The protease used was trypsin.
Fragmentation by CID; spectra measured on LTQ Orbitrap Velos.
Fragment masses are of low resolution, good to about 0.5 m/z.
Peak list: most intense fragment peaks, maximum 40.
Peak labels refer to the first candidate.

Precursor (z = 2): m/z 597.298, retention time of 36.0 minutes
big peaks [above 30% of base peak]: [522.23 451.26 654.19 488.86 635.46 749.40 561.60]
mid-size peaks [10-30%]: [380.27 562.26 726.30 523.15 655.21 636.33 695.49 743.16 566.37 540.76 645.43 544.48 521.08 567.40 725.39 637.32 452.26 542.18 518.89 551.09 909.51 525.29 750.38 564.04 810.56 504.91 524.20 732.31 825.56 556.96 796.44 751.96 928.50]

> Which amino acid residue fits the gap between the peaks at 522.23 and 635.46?
The peaks are 113.23 apart, matching leucine or isoleucine (L/I) with residue mass 113.08.

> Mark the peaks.
y3 at 380.27; y4 at 451.26; y5 at 522.23; y6 at 635.46; y7 at 749.40; b7 at 743.16; b5-NH3 at 542.18; b6-H2O at 654.19; b7-H2O at 725.39; b7-NH3 at 726.30; y4 M+1 at 452.26; y5 M+1 at 523.15; y6 M+1 at 636.33; y7 M+1 at 750.38

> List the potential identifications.
EDAENLAAAQR[Label:13C(6)] (confidence 99%)

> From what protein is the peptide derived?
Brefeldin A-inhibited guanine nucleotide-exchange protein 1 (ARFGEF1, Q9Y6D6), residues 1644 to 1654.

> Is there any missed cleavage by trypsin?
No.

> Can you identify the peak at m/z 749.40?
The ion y7 accounts for m/z 749.40: the last 7 residues (NLAAAQR), charge 1+.